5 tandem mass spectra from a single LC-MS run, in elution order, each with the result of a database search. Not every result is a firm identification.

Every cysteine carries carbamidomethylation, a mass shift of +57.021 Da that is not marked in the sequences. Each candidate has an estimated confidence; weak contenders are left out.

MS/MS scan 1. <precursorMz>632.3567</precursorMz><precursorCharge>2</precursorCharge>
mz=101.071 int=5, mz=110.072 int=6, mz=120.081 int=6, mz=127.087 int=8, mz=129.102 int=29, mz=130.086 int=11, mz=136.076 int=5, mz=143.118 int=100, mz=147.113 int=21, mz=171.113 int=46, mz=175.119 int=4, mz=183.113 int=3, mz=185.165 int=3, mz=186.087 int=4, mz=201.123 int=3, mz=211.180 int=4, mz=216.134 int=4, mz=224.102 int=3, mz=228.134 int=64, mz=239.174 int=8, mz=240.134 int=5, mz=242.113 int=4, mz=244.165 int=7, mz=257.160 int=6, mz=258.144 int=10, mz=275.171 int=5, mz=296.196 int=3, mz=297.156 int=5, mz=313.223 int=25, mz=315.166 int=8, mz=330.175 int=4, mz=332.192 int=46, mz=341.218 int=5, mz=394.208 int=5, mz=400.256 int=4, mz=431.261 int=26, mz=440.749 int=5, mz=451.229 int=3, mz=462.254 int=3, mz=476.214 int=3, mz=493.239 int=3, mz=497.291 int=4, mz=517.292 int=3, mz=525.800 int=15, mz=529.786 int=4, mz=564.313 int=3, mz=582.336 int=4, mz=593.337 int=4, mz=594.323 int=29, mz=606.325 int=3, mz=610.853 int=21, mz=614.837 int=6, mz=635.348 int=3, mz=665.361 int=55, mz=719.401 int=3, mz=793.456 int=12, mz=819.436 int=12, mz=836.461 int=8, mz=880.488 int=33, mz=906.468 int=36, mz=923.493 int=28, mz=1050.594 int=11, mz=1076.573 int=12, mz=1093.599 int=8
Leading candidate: GLGLSK(carb)AYVGQK [75%] / (carb)-GLGLSKAYVGQK [25%]
The peaks do not settle the modification site.
Annotated peaks under the best match:
147.113: y1+
275.171: y2+
332.192: y3+
431.261: y4+
594.323: y5+
665.361: y6+
836.461: y7+
923.493: y8+
462.254: y8++
1093.599: y10+
171.113: b2+
228.134: b3+
341.218: b4+
129.102: y1-H2O+
130.086: y1-NH3+
257.160: y2-H2O+
258.144: y2-NH3+
315.166: y3-NH3+
819.436: y7-NH3+
906.468: y8-NH3+
1076.573: y10-NH3+
143.118: a2+
313.223: a4+
183.113: internal LS-H2O
186.087: internal GQ
201.123: internal LS
330.175: internal SK(carb)A
493.239: internal SK(carb)AY
101.071: Q immonium
136.076: Y immonium

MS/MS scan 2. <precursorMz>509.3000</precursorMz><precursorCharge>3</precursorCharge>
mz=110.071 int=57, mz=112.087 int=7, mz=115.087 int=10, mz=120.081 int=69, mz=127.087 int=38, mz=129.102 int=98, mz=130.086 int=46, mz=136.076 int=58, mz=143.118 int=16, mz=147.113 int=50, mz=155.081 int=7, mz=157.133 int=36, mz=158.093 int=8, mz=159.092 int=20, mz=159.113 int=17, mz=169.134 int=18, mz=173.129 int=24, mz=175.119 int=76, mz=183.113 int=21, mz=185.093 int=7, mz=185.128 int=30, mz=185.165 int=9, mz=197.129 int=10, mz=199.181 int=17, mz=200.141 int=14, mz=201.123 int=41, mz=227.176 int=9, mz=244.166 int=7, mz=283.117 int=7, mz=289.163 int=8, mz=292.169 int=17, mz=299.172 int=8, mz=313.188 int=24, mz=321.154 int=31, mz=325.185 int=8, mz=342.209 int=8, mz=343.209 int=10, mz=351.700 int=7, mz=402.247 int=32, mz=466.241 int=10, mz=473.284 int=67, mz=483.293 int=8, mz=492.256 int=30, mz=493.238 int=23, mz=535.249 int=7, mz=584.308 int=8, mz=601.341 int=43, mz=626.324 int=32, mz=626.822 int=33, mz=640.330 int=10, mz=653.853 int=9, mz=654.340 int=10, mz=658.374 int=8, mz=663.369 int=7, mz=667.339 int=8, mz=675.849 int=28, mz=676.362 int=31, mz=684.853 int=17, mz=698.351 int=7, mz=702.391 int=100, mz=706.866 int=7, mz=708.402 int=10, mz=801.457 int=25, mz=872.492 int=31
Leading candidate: LAQVAK(carb)AVTQALNR [85%] / (carb)-LAQVAKAVTQALNR [10%]
The peaks do not settle the modification site.
Annotated peaks under the best match:
175.119: y1+
289.163: y2+
402.247: y3+
473.284: y4+
601.341: y5+
702.391: y6+
351.700: y6++
801.457: y7+
872.492: y8+
185.128: b2+
313.188: b3+
483.293: b5+
158.093: y1-NH3+
708.402: b7-NH3+
157.133: a2+
299.172: internal AQV
112.087: R-NH3 immonium

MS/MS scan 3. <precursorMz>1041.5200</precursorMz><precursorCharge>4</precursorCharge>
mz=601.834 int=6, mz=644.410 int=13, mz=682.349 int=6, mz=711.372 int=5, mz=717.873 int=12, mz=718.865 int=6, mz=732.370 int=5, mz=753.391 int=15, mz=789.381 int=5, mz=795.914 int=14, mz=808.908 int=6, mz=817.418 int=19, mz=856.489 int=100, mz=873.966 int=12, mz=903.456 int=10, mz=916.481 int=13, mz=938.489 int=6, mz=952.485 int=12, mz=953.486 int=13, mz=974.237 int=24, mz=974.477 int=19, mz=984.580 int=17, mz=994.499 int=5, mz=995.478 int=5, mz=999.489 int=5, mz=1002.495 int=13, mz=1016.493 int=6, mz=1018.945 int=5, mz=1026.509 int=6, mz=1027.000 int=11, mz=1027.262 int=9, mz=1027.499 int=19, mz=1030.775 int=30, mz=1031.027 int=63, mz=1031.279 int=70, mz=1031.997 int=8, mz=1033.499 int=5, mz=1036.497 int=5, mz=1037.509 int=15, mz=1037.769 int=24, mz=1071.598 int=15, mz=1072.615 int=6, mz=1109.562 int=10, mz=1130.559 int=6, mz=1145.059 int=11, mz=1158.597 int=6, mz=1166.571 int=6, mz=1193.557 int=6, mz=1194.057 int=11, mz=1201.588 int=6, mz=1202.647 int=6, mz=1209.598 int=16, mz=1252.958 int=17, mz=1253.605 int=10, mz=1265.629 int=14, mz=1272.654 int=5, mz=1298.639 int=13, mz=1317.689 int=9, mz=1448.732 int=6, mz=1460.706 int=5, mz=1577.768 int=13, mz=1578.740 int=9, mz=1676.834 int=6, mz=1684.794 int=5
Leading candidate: (carb)-KVHEEEIRELQAQLQEQQVQVEMDMSKPDLTAALR [90%]
Annotated peaks:
644.410: y6+
856.489: y8+
984.580: y9+
1071.598: y10+
1202.647: y11+
601.834: y11++
1317.689: y12+
1448.732: y13+
1577.768: y14+
789.381: y14++
1676.834: y15+
952.485: y17++
1145.059: y20++
1265.629: y22++
1209.598: y31+++
717.873: b11++
753.391: b12++
817.418: b13++
873.966: b14++
1002.495: b16++
711.372: b17+++
1130.559: b18++
808.908: b13-NH3++

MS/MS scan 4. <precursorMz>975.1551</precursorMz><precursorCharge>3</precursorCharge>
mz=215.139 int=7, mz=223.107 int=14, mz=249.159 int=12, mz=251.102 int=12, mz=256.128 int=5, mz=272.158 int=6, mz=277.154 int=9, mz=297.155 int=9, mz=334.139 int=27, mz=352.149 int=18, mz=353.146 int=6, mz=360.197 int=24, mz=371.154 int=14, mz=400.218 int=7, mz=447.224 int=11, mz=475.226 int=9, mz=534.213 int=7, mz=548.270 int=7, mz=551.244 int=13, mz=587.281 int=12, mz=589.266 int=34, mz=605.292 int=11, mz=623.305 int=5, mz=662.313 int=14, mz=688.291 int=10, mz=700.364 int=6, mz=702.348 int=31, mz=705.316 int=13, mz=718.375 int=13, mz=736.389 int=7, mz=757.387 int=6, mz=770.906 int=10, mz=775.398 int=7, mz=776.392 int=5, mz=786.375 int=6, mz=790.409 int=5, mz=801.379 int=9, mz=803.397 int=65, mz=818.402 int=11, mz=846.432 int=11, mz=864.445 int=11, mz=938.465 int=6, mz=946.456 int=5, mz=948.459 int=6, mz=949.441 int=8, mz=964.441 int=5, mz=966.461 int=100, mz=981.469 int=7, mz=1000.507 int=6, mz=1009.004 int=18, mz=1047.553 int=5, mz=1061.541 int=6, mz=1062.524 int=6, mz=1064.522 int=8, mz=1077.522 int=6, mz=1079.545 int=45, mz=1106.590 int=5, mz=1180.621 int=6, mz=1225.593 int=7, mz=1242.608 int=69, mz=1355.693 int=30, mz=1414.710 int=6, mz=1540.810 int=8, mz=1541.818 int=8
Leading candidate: SYTITGLQPGTDYK(carb)IYLYTLNDNAR [99%]
Annotated peaks:
360.197: y3+
475.226: y4+
589.266: y5+
702.348: y6+
803.397: y7+
966.461: y8+
1079.545: y9+
1242.608: y10+
1355.693: y11+
251.102: b2+
352.149: b3+
623.305: b6+
736.389: b7+
864.445: b8+
786.375: y7-NH3+
948.459: y8-H2O+
949.441: y8-NH3+
1061.541: y9-H2O+
1062.524: y9-NH3+
1225.593: y10-NH3+
334.139: b3-H2O+
447.224: b4-H2O+
548.270: b5-H2O+
605.292: b6-H2O+
718.375: b7-H2O+
846.432: b8-H2O+
1000.507: b10-H2O+
223.107: a2+
215.139: internal TI
249.159: internal IY-CO
256.128: internal PGT
272.158: internal ITG
277.154: internal IY
371.154: internal PGTD
400.218: internal TGLQ
551.244: internal TDYK(carb)
705.316: internal PGTDYK(carb)

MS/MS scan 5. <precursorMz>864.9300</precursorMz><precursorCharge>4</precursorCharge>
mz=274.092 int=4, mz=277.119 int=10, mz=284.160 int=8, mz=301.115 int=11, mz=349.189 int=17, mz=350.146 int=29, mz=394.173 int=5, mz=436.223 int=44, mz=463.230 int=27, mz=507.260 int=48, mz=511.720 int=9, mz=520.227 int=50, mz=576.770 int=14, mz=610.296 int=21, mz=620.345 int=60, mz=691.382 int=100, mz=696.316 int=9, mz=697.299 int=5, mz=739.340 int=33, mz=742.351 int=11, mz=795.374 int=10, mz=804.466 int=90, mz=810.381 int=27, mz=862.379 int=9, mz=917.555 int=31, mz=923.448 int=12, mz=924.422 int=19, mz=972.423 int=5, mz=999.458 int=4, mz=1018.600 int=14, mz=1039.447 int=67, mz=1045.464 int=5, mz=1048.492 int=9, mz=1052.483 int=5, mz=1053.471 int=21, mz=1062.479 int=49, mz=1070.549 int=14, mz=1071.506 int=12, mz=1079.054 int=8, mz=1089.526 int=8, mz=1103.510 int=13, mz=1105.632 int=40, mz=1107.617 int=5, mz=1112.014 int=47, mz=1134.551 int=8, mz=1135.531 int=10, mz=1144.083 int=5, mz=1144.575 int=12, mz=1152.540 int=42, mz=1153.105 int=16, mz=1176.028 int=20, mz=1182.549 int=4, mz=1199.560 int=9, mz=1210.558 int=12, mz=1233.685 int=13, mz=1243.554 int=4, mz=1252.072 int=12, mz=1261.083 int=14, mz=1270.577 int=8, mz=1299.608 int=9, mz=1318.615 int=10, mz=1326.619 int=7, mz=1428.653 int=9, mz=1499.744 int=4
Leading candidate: PHDIFEANDLFENTNHTQVQSTLLALASMAK via the M+1 peak [90%]
Annotated peaks:
349.189: y3+
436.223: y4+
507.260: y5+
620.345: y6+
691.382: y7+
804.466: y8+
917.555: y9+
1018.600: y10+
1105.632: y11+
1233.685: y12+
1079.054: y20++
350.146: b3+
463.230: b4+
610.296: b5+
739.340: b6+
810.381: b7+
924.422: b8+
1039.447: b9+
520.227: b9++
1152.540: b10+
576.770: b10++
1299.608: b11+
1428.653: b12+
1062.479: b18++
1112.014: b19++
1176.028: b20++
1326.619: b23++
1070.549: y20-NH3++
1144.083: y21-NH3++
511.720: b9-NH3++
1053.471: b18-H2O++
1103.510: b19-NH3++
1210.558: b21-H2O++
1261.083: b22-H2O++
277.119: internal FE
301.115: internal AND
1144.575: y21-NH3++ iso1

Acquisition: Organism: Homo sapiens. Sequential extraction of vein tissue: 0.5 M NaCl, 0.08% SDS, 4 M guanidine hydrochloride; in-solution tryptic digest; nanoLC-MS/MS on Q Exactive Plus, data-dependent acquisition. Sample details: material: saphenous vein tissue; clinical group: normal saphenous vein; extract: 4 M guanidine hydrochloride extract. Protease used: trypsin. Spectra were acquired by HCD fragmentation.